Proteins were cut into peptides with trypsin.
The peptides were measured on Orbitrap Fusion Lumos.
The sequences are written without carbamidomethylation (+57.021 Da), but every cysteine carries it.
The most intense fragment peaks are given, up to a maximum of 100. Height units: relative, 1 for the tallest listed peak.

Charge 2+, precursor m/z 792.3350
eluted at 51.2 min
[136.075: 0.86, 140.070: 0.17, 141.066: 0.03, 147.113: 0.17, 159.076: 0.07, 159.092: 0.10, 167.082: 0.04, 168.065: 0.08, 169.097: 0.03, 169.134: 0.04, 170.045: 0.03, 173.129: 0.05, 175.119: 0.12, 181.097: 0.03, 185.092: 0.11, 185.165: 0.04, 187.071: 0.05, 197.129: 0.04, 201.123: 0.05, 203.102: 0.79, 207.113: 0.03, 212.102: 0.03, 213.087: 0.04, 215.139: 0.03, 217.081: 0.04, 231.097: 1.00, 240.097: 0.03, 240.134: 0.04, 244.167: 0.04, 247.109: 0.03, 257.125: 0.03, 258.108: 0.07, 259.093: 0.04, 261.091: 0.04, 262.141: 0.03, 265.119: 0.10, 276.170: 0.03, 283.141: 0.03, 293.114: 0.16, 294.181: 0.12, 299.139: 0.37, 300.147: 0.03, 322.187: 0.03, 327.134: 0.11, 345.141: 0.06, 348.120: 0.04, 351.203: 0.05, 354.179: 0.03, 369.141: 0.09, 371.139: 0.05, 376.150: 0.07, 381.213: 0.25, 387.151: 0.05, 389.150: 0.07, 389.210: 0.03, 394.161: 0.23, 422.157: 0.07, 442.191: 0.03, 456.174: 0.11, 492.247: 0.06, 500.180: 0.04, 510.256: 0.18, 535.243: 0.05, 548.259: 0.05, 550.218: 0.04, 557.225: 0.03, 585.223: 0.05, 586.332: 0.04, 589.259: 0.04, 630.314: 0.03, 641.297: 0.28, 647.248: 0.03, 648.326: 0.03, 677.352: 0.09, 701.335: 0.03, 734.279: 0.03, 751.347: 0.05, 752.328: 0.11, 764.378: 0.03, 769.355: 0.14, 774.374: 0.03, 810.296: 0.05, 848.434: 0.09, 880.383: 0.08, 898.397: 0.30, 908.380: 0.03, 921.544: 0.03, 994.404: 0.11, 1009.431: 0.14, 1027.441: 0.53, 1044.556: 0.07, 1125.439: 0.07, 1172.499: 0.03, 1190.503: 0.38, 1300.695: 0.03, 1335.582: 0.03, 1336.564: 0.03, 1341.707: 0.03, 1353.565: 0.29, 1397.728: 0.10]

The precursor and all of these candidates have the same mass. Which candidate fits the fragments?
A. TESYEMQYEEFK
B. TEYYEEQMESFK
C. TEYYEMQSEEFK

B
Matched b and y fragment ions: 4 for A, 13 for B and 9 for C.

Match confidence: confident, 99%
Interpreted peaks: 136.075 = imm. Y, 147.113 = y1, 203.102 = a2, 213.087 = b2-H2O, 217.081 = int. ES, 231.097 = b2, 240.097 = int. EQ-H2O, 258.108 = int. EQ, 259.093 = int. EE, 261.091 = int. ME, 265.119 = int. EY-CO, 276.170 = y2-H2O, 293.114 = int. EY, 294.181 = y2, 299.139 = int. YY-CO, 327.134 = int. YY, 348.120 = int. MES, 369.141 = int. EEQ-H2O, 371.139 = int. EQM-H2O, 376.150 = b3-H2O, 381.213 = y3, 387.151 = int. EEQ, 389.150 = int. EQM, 394.161 = b3, 422.157 = int. YEE, 456.174 = int. EYY, 492.247 = y4-H2O, 510.256 = y4, 550.218 = int. YEEQ, 557.225 = b4, 585.223 = int. EYYE, 641.297 = y5, 751.347 = y6-H2O, 752.328 = y6-NH3, 769.355 = y6, 880.383 = y7-H2O, 898.397 = y7, 1009.431 = y8-H2O, 1027.441 = y8, 1172.499 = y9-H2O, 1190.503 = y9, 1353.565 = y10